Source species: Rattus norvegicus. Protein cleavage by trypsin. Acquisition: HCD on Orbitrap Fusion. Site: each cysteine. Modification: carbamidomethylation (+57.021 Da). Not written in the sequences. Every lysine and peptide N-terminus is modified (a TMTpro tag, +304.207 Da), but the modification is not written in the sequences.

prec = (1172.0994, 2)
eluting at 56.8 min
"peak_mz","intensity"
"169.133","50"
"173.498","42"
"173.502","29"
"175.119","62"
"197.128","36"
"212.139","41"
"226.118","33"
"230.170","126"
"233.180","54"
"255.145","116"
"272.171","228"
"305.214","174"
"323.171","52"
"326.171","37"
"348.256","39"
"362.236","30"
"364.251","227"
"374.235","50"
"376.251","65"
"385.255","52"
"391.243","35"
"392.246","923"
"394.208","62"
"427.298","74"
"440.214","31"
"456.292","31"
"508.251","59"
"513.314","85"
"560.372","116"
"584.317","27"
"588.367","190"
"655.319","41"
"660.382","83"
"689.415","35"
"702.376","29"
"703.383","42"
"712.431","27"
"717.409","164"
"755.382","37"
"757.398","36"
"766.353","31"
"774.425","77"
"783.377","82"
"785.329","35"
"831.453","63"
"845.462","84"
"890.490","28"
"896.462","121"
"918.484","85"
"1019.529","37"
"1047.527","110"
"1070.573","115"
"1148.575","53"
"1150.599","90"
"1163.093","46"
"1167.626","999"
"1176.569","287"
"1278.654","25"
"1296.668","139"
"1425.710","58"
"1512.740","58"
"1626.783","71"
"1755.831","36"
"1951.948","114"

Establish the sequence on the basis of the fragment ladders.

The precursor ion at m/z 1172.0994 carries charge 2+, so its neutral mass is 2342.184 Da.

The y series goes from the C-terminus, and its starting value is water plus a proton (19.018):
y1 175.119: +156.101 = R
y2 272.171: +97.052 = P
y3 385.255: +113.084 = L/I
y4 456.292: +71.037 = A
y5 513.314: +57.022 = G
y6 660.382: +147.068 = F
y7 774.425: +114.043 = N
y8 845.462: +71.037 = A
y10 1070.573: +225.111 = a gap consistent with P + Q
y11 1167.626: +97.053 = P
y12 1296.668: +129.042 = E
y13 1425.710: +129.042 = E
y14 1512.740: +87.030 = S
y15 1626.783: +114.043 = N
y16 1755.831: +129.048 = E
y18 1951.948: +196.117 = a gap consistent with P + V
Intact peptide (MH+) less the final y ion: 391.24 = S with the terminal +304.21

b ions read from the N-terminal end; the starting point is a proton (1.007):
b1 392.246: +391.239 = S with the terminal +304.21
b3 588.367: +196.121 = a gap consistent with P + V
b4 717.409: +129.042 = E
b5 831.453: +114.044 = N
b6 918.484: +87.031 = S
b7 1047.527: +129.043 = E
b8 1176.569: +129.042 = E

Sequence with mass gaps: S(196.121 Da)ENSEEP(225.111 Da)ANFGALPR. Mass does not tell L from I, so L stands for either.

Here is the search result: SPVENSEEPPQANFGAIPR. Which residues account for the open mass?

PV weighs 196.121, for the gap of 196.121.
PQ weighs 225.111, for the gap of 225.111.
Total: 2342.183 Da calculated, 2342.184 Da from the precursor.

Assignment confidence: 99%
Fragment annotation:
m/z 175.119: y1+
m/z 272.171: y2+
m/z 385.255: y3+
m/z 456.292: y4+
m/z 513.314: y5+
m/z 660.382: y6+
m/z 774.425: y7+
m/z 845.462: y8+
m/z 1070.573: y10+
m/z 1167.626: y11+
m/z 584.317: y11++
m/z 1296.668: y12+
m/z 1425.710: y13+
m/z 1512.740: y14+
m/z 1626.783: y15+
m/z 1755.831: y16+
m/z 1951.948: y18+
m/z 392.246: b1+
m/z 588.367: b3+
m/z 717.409: b4+
m/z 831.453: b5+
m/z 918.484: b6+
m/z 1047.527: b7+
m/z 1176.569: b8+
m/z 255.145: y2-NH3+
m/z 757.398: y7-NH3+
m/z 1150.599: y11-NH3+
m/z 1278.654: y12-H2O+
m/z 364.251: a1+
m/z 560.372: a3+
m/z 689.415: a4+
m/z 890.490: a6+
m/z 1019.529: a7+
m/z 1148.575: a8+
m/z 1163.093: precursor-H2O++
m/z 169.133: int(PV-CO)
m/z 197.128: int(PV)
m/z 226.118: int(PQ)
m/z 323.171: int(PPQ)
m/z 326.171: int(PVE)
m/z 394.208: int(PPQA)
m/z 440.214: int(PVEN)
m/z 508.251: int(PPQAN)
m/z 655.319: int(PPQANF)
m/z 305.214: whole tag